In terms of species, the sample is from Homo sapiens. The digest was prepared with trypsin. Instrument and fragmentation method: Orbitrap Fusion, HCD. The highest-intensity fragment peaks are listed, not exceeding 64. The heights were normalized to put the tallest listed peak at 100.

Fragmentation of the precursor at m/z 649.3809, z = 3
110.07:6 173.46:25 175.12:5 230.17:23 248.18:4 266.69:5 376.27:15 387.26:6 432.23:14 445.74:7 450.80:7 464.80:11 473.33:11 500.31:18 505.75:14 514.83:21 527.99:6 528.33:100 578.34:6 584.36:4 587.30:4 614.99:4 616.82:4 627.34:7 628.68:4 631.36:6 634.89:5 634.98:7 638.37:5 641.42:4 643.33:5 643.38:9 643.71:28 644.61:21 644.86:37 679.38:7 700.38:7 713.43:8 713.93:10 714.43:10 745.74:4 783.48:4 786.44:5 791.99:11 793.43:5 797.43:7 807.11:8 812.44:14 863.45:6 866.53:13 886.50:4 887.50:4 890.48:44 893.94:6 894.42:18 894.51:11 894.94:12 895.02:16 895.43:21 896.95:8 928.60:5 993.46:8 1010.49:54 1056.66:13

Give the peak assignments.
* 376.27 = y1
* 578.34 = y3
* 679.38 = y4
* 793.43 = y5
* 890.48 = y6
* 445.74 = y6++
* 928.60 = b4
* 464.80 = b4++
* 1056.66 = b5
* 643.38 = prec-H2O+++
* 643.71 = prec-NH3+++
* 230.17 = intact tag

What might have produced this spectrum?
(+229.16)-K(+229.16)VNQQPNTSDK(+229.16)
Estimated confidence: near certain
Runners-up: n/a

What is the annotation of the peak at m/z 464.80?
m/z 464.80 is due to b4++, that is, the first 4 residues (KVNQ), charge 2+.

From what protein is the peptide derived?
Ubiquitin carboxyl-terminal hydrolase 14 (USP14, P54578), residues 381 to 391.

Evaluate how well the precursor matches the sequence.
Expected m/z 649.3807; deviation +0.4 ppm.